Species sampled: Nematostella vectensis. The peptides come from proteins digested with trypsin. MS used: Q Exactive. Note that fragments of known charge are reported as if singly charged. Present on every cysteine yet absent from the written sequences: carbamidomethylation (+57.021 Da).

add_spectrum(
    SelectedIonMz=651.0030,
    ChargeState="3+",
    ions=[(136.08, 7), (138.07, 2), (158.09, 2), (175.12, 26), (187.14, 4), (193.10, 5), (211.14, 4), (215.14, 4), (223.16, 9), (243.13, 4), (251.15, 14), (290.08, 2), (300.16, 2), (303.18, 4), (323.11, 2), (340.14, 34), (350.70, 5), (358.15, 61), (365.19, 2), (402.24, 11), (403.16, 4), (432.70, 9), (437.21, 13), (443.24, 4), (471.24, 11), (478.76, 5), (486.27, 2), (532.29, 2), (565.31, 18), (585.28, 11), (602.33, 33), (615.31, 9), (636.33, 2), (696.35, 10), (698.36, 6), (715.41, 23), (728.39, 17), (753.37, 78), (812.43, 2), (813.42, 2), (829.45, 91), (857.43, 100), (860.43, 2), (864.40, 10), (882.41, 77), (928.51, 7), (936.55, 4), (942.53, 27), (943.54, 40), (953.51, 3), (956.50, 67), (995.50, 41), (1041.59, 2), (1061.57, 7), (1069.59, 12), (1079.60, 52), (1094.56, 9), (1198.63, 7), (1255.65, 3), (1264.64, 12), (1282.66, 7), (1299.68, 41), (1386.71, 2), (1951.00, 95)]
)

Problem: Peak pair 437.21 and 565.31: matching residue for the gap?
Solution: Peak-to-peak difference 128.10; matches lysine (K), residue mass 128.09.

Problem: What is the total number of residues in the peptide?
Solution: Length: 16 residues.

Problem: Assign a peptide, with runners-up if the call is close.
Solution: TLRDELEVIEGMKFDR [confident]

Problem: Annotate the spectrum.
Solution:
m/z 857.43: b7
m/z 1951.00: precursor
m/z 753.37: y6
m/z 882.41: y7
m/z 956.50: b8
m/z 995.50: y8
m/z 175.12: y1
m/z 565.31: y4
m/z 728.39: b6
m/z 437.21: y3
m/z 1069.59: b9
m/z 696.35: y5
m/z 864.40: y7-H2O
m/z 432.70: y7-H2O^2
m/z 615.31: b5
m/z 1094.56: y9
m/z 1198.63: b10
m/z 928.51: a8
m/z 478.76: b8^2
m/z 215.14: b2
m/z 187.14: a2
m/z 243.13: int EL
m/z 1255.65: b11
m/z 158.09: y1-NH3
m/z 1041.59: a9
m/z 860.43: y14-NH3^2
m/z 300.16: int IEG
m/z 486.27: b4

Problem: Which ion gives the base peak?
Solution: It is b7 at m/z 857.43: the first 7 residues (TLRDELE), charge 1+.